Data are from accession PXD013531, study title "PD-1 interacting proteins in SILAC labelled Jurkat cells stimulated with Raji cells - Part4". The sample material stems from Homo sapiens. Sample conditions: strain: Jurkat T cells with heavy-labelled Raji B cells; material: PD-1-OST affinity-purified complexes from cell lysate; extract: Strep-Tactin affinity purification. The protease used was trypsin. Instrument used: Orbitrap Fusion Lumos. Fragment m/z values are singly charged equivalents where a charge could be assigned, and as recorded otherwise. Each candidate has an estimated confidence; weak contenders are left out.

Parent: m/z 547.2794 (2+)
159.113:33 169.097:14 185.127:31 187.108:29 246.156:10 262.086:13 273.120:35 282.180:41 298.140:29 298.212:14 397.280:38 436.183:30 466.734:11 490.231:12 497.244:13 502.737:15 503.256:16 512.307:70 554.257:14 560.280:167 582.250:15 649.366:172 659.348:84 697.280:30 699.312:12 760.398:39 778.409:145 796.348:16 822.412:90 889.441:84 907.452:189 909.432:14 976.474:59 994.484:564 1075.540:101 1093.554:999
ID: VSEEHDVLR(+10.01) - very strong
Modified residues: a heavy SILAC label on R9 | Elemental formula: C39[13C]6H74N10[15N]4O17 | Mass error: +0.3 ppm | Share of listed intensity explained: 80% | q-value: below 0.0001 | Order taken from the database: none
Fragment assignments:
159.113 33 a2
169.097 14 b2-H2O
185.127 31 y1
187.108 29 b2
246.156 10 ?
262.086 13 ?
273.120 35 ?
282.180 41 ?
298.140 29 b3-H2O
298.212 14 y2
397.280 38 y3
436.183 30 ?
466.734 11 ?
490.231 12 ?
497.244 13 ?
502.737 15 ?
503.256 16 ?
512.307 70 y4
554.257 14 a5
560.280 167 ?
582.250 15 b5
649.366 172 y5
659.348 84 ?
697.280 30 b6
699.312 12 ?
760.398 39 y6-H2O
778.409 145 y6
796.348 16 b7
822.412 90 ?
889.441 84 y7-H2O
907.452 189 y7
909.432 14 b8
976.474 59 y8-H2O
994.484 564 y8
1075.540 101 ?
1093.554 999 p